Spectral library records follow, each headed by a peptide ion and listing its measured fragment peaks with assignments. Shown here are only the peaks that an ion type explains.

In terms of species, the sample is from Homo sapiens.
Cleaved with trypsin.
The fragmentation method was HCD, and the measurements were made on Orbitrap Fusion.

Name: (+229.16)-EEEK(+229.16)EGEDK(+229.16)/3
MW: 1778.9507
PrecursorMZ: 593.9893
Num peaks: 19
230.17 999 intact tag
331.22 69 a1
359.21 126 b1
376.27 494 y1
460.26 45 a2
487.78 45 b4(2+)
488.25 101 b2
491.30 102 y2
552.30 90 b5(2+)
582.33 104 y6(2+)
587.99 57 precursor-H2O(3+)
589.30 49 a3
617.29 107 b3
645.33 80 b7(2+)
646.86 60 y7(2+)
677.37 195 y4
702.85 277 b8(2+)
711.38 134 y8(2+)
806.41 117 y5
Est. probability: 0.99

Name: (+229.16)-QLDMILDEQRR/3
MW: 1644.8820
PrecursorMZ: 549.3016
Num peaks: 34
157.11 35 y1-H2O
158.09 34 y1-NH3
175.12 453 y1
229.12 57 internal LD
230.14 224 y3(2+)
230.17 198 intact tag
285.66 116 y4-H2O(2+)
294.66 389 y4(2+)
330.23 83 a1
352.18 45 y5(2+)
358.23 260 b1
360.16 59 internal LDM
408.72 70 y6(2+)
414.21 32 internal EQR
442.25 50 y3-NH3
454.29 32 b2-NH3
459.28 54 y3
471.31 103 b2
530.78 328 y8(2+)
571.30 133 y4-NH3
586.34 999 b3
588.32 109 y4
686.32 251 y5-NH3
689.39 49 a4
703.35 49 y5
717.38 593 b4
799.40 246 y6-NH3
802.46 45 a5
816.44 56 y6
830.46 162 b5
1043.52 38 y8-NH3
1058.57 72 b7
1158.55 58 y9-NH3
1271.63 48 y10-NH3
Est. probability: 0.99

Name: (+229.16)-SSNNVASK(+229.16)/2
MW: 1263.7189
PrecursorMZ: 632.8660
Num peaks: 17
230.17 999 intact tag
289.21 44 a1
317.20 100 b1
376.28 257 y1
404.23 47 b2
463.31 137 y2
518.27 76 b3
534.34 161 y3
623.86 89 precursor-H2O(2+)
624.35 118 precursor-NH3(2+)
703.39 77 a5
731.39 104 b5
747.46 47 y5
774.42 26 a6
802.42 90 b6
889.46 42 b7
948.53 67 y7
Est. probability: 0.98

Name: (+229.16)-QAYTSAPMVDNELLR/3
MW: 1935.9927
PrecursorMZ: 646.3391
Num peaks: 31
136.08 808 Imm-Y
158.09 65 y1-NH3
175.12 523 y1
201.11 528 internal PM-CO
229.10 317 internal PM
230.08 62 internal DN
230.17 604 intact tag
244.09 65 internal NE
271.18 77 y2-NH3
288.20 73 y2
330.23 89 a1
358.23 353 b1
359.12 112 internal DNE
429.26 999 b2
443.20 72 internal PMVD
458.19 62 internal VDNE
530.33 69 y4
592.33 458 b3
644.37 531 y5
675.37 165 b4-H2O
693.38 345 b4
752.41 155 a5
759.40 501 y6
762.40 526 b5-H2O
780.41 491 b5
823.45 109 a6
833.44 126 b6-H2O
851.45 333 b6
858.47 569 y7
989.51 447 y8
1086.56 649 y9
Est. probability: 0.99

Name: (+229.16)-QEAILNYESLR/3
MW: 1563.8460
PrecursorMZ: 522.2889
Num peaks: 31
136.08 259 Imm-Y
158.09 72 y1-NH3
173.13 50 internal SL-CO
175.12 246 y1
183.11 41 internal SL-H2O
201.12 29 internal SL
228.13 59 internal LN
230.17 132 intact tag
250.12 62 internal NY-CO
271.18 57 y2-NH3
278.11 28 internal NY
288.20 27 y2
293.11 28 internal YE
330.23 35 a1
358.23 144 b1
375.23 199 y3
459.28 76 a2
486.27 67 y4-H2O
487.27 663 b2
504.28 202 y4
530.31 119 a3
558.31 999 b3
643.40 79 a4
667.34 204 y5
671.39 468 b4
764.35 121 y6-NH3
781.38 317 y6
784.48 69 b5
877.44 109 y7-NH3
894.46 133 y7
898.53 31 b6
Est. probability: 0.99